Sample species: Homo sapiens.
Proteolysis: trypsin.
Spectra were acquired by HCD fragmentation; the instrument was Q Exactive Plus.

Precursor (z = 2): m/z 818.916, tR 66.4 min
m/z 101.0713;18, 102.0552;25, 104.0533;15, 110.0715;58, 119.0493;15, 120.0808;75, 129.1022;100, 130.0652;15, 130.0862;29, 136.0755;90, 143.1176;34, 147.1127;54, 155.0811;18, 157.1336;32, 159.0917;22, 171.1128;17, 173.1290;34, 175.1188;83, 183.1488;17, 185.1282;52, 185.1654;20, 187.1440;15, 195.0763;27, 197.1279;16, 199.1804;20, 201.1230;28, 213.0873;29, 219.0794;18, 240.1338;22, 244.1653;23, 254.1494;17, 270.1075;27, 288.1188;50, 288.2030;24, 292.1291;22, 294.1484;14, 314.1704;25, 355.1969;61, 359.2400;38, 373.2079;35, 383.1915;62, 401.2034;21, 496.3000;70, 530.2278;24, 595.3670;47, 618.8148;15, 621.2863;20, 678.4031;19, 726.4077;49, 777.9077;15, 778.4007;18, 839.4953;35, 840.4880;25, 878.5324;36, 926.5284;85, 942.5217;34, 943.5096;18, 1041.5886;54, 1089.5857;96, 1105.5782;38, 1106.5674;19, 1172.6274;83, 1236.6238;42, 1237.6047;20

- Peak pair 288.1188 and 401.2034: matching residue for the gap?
  That is a gap of 113.0846, so it matches leucine or isoleucine (L/I) (residue mass 113.0841).

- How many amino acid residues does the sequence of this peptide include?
  14 amino acid residues.

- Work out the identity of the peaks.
  y9 1089.5857, immonium Y 136.0755, y8 926.5284, y1 175.1188, y10-CH4SO 1172.6274, y4 496.3000, b4-H2O 383.1915, immonium H 110.0715, int. AL 185.1282, b3 288.1188, y6 726.4077, y5 595.3670, y10 1236.6238, y3 359.2400, a4 373.2079, y7 839.4953, int. GL-CO 143.1176, int. SI-CO 173.1290, int. AL-CO 157.1336, b2-H2O 213.0873, int. SI 201.1230, b3-H2O 270.1075, a1 102.0552, b5-H2O 530.2278, y2 288.2030, b4 401.2034, int. GL 171.1128, immonium M 104.0533, y10²⁺ 618.8148

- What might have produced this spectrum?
    ETGLM[Oxidation]YSIMVHALR - very high

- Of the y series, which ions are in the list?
  y1, y2, y3, y4, y5, y6, y7, y8, y9 and y10.

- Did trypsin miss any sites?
  Zero.

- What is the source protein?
  DNA-dependent protein kinase catalytic subunit (PRKDC, P78527), residues 3976 to 3989.

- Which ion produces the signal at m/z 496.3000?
  The signal at m/z 496.3000 corresponds to y4, namely the last 4 residues (HALR), charge 1+.